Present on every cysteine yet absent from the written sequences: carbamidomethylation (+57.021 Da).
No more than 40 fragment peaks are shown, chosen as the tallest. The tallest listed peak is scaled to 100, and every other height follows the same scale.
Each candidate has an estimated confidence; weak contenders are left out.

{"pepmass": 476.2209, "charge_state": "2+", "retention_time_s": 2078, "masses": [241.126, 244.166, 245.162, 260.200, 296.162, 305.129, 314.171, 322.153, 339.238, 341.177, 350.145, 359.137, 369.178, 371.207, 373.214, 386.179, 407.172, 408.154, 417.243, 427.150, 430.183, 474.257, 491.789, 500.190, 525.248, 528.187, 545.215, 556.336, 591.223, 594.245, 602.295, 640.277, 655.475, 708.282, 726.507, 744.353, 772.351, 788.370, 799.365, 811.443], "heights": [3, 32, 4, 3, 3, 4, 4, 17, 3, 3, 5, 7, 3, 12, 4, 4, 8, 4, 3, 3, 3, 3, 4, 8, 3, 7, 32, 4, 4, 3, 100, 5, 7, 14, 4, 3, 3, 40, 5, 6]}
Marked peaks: 244.166 is y2 +PK; 602.295 is y5 +GWD; 788.370 is y6 +W; 350.145 is b2 +YW; 407.172 is b3 +G; 708.282 is b5 +WD; 341.177 is y3-H2O; 386.179 is y6-NH3++; 322.153 is a2; 359.137 is int(GWD); 545.215 is int(WGWD)
Suggested sequence: YWGWDPK (prob. 0.95)
Modified residues: none
Formula: C48H58N10O11
Theoretical neutral mass: 950.4287 Da
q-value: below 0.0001
Observed mass: 950.427 Da
Order not shown by the fragments: W4-D5, P6-K7

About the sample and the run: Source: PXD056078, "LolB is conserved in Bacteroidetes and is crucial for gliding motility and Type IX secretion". The sample was prepared from Flavobacterium johnsoniae. Digestion enzyme: trypsin. Instrument used: timsTOF Pro.